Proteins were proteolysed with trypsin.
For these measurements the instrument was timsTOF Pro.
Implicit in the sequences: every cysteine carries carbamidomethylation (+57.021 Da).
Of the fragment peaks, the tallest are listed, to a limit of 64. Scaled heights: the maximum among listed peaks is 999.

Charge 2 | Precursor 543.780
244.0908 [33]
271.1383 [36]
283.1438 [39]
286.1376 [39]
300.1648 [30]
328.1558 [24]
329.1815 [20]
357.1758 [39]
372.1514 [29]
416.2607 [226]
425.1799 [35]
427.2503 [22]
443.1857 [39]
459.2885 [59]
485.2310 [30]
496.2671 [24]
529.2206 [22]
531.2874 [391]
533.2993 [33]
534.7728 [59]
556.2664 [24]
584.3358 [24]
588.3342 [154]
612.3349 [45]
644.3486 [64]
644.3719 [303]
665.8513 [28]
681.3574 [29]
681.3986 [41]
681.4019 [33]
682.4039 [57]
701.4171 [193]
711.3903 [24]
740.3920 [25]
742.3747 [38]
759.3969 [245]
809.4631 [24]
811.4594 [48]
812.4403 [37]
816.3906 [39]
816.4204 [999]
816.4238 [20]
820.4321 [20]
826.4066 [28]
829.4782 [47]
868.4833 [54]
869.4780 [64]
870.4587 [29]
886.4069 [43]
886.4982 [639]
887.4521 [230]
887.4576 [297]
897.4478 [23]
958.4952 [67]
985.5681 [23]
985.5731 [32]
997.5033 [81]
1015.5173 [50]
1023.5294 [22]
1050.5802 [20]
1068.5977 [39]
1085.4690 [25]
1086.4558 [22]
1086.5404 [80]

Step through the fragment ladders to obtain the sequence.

With a charge of 2+, the precursor at m/z 543.780 amounts to 1085.545 Da as a neutral molecule.

Here is the y series, read from the C-terminus and starting from water plus a proton (19.018):
y 416.2607: +397.2429 = a gap, not read here
y 531.2874: +115.0267 = D
y 644.3719: +113.0845 = L/I
y 759.3969: +115.0250 = D
y 816.4204: +57.0235 = G
y 887.4576: +71.0372 = A
y 958.4952: +71.0376 = A
y 1015.5173: +57.0221 = G
Step from the final y ion to the whole peptide (MH+): 71.04 = A

b series (read from the N-terminus; start 1.007, a proton):
b 271.1383: +270.1310 = a gap consistent with N + R
b 328.1558: +57.0175 = G
b 443.1857: +115.0299 = D
b 556.2664: +113.0807 = L/I

These singly charged ions give only part of the sequence: AGAAGDLD[gap 397.2429]. Read L as L or I.

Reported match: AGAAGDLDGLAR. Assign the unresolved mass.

- GLAR: calculated 397.244, observed 397.2429
Its calculated mass is 1085.547 Da, and the precursor gives 1085.545.

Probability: 99%
Identified fragments: internal-AGD (244.0908), b4 (271.1383), internal-GDL (286.1376), a5 (300.1648), b5 (328.1558), internal-AGDL (357.1758), y4 (416.2607), b6-18 (425.1799), b6 (443.1857), y5 (531.2874), precursor-18(2+) (534.7728), b7 (556.2664), y6 (644.3719), y7-17 (742.3747), y7 (759.3969), y8 (816.4204), y9 (887.4576), y10 (958.4952), y11-18 (997.5033), y11 (1015.5173)
Looks chimeric with: TVGQLEALQK [z=2] - y4 (459.2885), y5 (588.3342), y6 (701.4171), y7 (829.4782), y8 (886.4982), y9 (985.5681)